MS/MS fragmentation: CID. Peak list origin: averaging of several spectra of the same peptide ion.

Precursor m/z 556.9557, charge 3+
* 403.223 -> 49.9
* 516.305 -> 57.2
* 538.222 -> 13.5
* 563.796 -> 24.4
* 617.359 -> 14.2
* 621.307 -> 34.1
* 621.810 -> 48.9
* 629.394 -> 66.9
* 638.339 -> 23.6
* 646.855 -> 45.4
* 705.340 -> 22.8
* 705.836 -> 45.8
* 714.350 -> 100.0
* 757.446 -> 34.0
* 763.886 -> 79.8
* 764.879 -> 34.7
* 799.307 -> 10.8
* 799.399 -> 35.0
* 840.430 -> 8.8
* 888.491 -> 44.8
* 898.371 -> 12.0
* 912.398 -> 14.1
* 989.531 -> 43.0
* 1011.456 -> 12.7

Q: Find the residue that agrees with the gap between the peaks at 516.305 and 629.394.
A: Observed difference: 113.089. Matching residue: leucine or isoleucine (L/I). Residue mass: 113.084.

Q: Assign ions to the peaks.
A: 403.22 [y3] | 516.31 [y4] | 629.39 [y5] | 757.45 [y6] | 888.49 [y7] | 989.53 [y8] | 563.80 [y9^2] | 621.31 [y10^2] | 714.35 [y11^2] | 763.89 [y12^2] | 799.40 [y13^2] | 912.40 [b8] | 705.34 [y11-H2O^2] | 705.84 [y11-NH3^2] | 621.81 [y10^2 13C]

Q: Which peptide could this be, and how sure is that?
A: AAVWDHTMQLLLDR
Reliability: firm, 99%

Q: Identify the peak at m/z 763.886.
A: The ion y12^2 accounts for m/z 763.886: the last 12 residues (VWDHTMQLLLDR), charge 2+.

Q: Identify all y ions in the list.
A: y3, y4, y5, y6, y7, y8, y9, y10, y11, y12 and y13.